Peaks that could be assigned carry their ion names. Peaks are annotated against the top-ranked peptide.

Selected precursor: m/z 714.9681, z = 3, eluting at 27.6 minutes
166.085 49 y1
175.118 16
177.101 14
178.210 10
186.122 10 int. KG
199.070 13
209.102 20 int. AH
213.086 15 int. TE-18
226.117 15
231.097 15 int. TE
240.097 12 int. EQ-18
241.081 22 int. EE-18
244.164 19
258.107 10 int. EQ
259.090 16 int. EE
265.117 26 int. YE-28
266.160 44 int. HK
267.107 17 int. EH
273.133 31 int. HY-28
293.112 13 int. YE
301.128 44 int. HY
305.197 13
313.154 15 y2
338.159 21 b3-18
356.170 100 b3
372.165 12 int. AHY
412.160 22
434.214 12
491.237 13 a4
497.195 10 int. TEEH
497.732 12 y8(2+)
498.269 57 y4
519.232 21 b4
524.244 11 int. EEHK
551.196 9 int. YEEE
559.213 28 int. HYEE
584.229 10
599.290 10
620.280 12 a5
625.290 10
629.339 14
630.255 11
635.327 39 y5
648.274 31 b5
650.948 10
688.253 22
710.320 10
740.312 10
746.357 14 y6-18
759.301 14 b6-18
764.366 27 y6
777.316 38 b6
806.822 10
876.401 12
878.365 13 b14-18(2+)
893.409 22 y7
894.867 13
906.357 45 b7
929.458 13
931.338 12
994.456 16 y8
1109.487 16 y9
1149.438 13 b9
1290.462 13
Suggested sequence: FAHYEEEQDTEEHKGFF
How sure: 0.99
Mods: none | Molecular formula: C97H127N23O33 | Calculated monoisotopic mass: 2141.8967 Da | Explained intensity: 75% | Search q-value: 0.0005 | Neutral mass: 2141.882 Da

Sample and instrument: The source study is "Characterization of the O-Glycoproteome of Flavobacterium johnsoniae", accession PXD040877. Derived from Flavobacterium johnsoniae UW101. The sample: strain: UW101; material: soluble fraction; extract: SDS-PAGE gel bands, trypsin digest. Digestion: trypsin. Spectra were acquired on Orbitrap Fusion Lumos.